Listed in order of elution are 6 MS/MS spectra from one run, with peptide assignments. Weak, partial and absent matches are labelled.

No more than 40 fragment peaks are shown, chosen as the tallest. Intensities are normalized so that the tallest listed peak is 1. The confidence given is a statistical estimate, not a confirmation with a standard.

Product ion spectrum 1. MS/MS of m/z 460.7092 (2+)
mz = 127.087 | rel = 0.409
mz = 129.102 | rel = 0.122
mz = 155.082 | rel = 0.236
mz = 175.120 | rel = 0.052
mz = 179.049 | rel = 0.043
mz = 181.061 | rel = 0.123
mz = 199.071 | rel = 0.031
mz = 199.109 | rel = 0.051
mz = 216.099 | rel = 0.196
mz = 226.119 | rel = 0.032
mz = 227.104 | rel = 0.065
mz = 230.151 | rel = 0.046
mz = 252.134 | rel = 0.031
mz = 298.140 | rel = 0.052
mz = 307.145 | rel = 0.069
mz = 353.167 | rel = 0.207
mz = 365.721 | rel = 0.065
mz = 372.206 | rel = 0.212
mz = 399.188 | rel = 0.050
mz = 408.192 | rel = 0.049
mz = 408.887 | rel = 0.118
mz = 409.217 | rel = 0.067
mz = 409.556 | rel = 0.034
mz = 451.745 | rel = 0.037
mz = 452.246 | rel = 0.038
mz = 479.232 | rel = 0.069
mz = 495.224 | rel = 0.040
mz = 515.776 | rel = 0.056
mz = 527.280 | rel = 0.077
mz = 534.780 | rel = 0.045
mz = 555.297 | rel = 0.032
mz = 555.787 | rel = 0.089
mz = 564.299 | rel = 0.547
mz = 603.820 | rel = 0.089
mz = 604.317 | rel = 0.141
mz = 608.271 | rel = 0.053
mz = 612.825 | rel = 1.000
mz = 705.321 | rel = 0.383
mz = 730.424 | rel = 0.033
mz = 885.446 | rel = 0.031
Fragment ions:
179.049 y1 +C(+57.02)
307.145 y2 +K
408.192 y3 +T
479.232 y4 +A
608.271 y5 +E
705.321 y6 +P
353.167 y6 2+
216.099 b2 +SQ
199.071 b2-NH3
495.224 b5-H2O
298.140 int(PEA)
399.188 int(PEAT)
Peptide candidates:
1. SQPEATKC(+57.02): high
Mods: carbamidomethylation on C8
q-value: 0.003

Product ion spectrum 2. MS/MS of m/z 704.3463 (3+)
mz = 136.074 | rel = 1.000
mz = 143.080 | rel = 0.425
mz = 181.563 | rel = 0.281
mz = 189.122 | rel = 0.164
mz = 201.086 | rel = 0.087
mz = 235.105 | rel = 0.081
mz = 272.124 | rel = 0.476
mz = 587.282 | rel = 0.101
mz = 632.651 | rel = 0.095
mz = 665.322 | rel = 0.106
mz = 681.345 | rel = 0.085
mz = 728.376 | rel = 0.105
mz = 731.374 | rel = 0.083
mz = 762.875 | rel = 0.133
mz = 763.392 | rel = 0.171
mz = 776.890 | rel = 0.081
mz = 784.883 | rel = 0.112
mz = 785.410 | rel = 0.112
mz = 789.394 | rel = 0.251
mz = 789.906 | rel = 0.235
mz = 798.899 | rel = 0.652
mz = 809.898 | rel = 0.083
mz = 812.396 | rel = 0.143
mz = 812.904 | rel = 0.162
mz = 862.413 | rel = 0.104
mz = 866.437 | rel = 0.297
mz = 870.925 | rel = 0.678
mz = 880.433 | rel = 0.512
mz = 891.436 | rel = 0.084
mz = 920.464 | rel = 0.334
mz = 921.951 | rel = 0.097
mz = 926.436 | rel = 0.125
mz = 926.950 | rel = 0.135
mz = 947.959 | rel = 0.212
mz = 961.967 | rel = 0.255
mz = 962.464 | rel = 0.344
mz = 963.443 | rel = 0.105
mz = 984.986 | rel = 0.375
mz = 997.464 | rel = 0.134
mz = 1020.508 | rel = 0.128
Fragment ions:
189.122 y2 +AV
789.394 y13 2+
870.925 y14 2+ +Y
920.464 y15 2+ +V
984.986 y16 2+ +E
1020.508 y17 2+ +A
143.080 b2 +AA
272.124 b3 +E
798.899 b14 2+
880.433 b15 2+ +Y
961.967 b16 2+ +Y
997.464 b17 2+ +A
891.436 y7-H2O
862.413 y14-NH3 2+
789.906 b14-H2O 2+
201.086 int(AE)
136.074 imm. Y
962.464 b16 2+ iso1
Peptide candidates:
1. AAEVYGTERQPRTHYYAV: high
Mods: none
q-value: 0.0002

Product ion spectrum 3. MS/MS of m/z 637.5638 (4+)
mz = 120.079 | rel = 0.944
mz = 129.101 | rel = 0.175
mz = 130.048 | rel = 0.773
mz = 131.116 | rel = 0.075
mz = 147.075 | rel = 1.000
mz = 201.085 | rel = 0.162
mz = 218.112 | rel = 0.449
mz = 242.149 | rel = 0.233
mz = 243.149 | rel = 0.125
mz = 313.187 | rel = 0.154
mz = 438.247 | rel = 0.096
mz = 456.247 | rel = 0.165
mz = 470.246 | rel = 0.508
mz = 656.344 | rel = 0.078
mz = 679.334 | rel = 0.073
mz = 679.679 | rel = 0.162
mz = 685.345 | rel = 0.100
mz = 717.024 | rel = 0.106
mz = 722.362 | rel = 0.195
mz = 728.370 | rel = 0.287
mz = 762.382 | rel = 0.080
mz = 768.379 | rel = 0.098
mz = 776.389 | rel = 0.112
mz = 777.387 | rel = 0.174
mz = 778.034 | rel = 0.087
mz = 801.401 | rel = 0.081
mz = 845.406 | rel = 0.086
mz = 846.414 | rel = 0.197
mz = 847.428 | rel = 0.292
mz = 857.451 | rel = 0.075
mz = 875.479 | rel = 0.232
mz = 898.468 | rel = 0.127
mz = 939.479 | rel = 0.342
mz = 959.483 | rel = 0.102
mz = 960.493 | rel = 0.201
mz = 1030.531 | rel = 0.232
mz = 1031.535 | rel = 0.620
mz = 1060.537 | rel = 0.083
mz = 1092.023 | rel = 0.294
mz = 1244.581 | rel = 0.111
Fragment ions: no ion series assigned
Peptide candidates: no reliable match

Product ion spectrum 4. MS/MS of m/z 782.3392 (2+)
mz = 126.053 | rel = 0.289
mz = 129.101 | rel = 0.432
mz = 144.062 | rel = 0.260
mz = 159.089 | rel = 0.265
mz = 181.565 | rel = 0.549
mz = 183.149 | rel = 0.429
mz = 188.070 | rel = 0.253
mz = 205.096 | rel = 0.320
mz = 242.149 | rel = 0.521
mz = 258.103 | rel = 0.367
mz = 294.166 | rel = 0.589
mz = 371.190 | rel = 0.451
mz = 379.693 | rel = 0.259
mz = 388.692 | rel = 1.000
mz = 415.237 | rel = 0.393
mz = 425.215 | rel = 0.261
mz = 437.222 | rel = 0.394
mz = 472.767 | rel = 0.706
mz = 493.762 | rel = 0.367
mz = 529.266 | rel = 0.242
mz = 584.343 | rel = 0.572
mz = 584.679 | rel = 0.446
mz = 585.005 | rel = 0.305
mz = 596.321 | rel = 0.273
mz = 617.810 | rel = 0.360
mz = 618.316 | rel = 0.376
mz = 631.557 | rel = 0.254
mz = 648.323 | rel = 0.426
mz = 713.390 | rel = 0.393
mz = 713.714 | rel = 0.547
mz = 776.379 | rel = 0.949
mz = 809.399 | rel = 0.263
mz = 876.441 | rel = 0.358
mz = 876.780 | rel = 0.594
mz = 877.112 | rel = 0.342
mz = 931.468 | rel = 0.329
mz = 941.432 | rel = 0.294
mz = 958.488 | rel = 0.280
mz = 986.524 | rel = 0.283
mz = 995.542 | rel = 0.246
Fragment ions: no ion series assigned
Peptide candidates: unidentified

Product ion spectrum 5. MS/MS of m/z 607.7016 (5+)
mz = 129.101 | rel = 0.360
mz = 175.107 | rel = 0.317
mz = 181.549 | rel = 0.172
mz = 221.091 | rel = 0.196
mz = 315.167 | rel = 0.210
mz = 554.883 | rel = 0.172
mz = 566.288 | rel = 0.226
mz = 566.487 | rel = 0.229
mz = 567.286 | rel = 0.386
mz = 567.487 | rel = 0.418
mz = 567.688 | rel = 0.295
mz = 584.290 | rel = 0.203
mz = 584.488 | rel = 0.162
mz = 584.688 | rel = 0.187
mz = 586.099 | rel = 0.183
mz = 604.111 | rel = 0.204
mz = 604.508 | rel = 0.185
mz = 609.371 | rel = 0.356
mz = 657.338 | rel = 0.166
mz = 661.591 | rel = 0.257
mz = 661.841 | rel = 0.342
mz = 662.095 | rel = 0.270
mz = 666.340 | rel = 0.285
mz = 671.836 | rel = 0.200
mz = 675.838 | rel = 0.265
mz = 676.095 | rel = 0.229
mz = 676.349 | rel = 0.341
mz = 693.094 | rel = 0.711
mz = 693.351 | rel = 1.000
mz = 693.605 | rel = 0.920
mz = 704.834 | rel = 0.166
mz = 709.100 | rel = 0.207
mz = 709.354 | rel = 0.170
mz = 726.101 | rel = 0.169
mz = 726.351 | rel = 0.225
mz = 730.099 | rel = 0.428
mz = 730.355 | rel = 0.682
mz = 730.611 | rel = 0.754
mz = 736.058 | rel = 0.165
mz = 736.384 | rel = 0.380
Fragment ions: no ion series assigned
Peptide candidates: unassigned

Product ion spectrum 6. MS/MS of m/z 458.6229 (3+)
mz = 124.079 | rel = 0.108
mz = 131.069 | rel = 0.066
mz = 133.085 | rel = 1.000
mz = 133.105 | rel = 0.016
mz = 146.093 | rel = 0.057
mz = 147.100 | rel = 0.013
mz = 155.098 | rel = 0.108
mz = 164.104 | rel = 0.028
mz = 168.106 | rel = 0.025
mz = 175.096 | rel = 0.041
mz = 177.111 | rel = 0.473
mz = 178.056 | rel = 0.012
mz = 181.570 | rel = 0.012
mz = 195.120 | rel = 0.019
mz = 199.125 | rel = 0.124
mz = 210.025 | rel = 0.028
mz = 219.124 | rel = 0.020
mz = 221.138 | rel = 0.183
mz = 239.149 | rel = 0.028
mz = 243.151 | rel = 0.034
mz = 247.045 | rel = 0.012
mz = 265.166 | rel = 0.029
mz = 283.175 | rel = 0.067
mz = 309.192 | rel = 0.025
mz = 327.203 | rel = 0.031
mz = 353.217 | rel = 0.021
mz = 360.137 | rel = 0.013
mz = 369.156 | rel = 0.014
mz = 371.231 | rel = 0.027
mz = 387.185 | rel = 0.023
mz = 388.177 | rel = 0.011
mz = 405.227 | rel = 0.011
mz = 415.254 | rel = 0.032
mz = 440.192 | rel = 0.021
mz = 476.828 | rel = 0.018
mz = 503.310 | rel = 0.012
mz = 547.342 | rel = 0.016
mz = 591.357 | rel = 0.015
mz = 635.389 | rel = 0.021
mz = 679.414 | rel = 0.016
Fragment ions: no ion series assigned
Peptide candidates: unidentified

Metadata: Sample from Homo sapiens. Endogenous (native) tear fluid peptides were profiled to characterise circulating O-glycopeptides and how O-glycan proximity affects proteolytic cleavage. Tear fluid from two individual donors and one pooled sample was analysed label-free without enzymatic digestion. Experimental condition: material: tear fluid; extract: endogenous peptides (10 kDa filtrate). Note that the peptides were measured with no protease digestion. Mass spectrometer Orbitrap Eclipse, fragmentation HCD.